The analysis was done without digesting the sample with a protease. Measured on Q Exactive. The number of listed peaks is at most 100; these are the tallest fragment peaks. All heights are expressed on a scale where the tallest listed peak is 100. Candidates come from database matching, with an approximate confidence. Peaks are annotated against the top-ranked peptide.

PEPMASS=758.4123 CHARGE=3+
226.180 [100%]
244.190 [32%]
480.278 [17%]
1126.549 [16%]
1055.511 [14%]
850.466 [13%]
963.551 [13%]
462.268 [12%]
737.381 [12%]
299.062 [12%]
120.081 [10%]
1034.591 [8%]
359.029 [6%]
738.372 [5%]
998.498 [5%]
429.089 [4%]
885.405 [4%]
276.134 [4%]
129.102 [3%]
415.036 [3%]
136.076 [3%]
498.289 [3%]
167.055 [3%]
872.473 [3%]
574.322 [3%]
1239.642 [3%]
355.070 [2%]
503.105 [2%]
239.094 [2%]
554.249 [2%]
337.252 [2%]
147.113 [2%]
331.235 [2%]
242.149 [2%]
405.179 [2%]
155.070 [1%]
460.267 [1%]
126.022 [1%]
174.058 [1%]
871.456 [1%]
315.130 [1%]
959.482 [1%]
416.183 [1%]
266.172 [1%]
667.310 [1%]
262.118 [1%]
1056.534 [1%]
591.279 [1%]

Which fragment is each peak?
147.11,y1+ +K
331.24,y3+ +AL
574.32,y5+ +NE
737.38,y6+ +Y
850.47,y7+ +I
963.55,y8+ +L
1034.59,y9+ +A
276.13,b2+ +FQ
405.18,b3+ +E
667.31,b5+ +YV
885.41,b7+ +AF
998.50,b8+ +L
1055.51,b9+ +G
1126.55,b10+ +A
1239.64,b11+ +L
129.10,y1-H2O+
242.15,internal LGA
315.13,internal NEA
120.08,Imm-F
136.08,Imm-Y

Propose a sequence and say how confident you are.
FQEYVAFLGALALIYNEALK
Conf.: 0.99

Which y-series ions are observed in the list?
y1, y3, y5, y6, y7, y8 and y9.

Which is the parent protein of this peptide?
Protein S100-A6 (S100a6, P14069), residues 70 to 89.

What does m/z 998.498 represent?
The peak at m/z 998.498 is b8+: the first 8 residues (FQEYVAFL), charge 1+.

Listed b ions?
b2, b3, b5, b7, b8, b9, b10 and b11.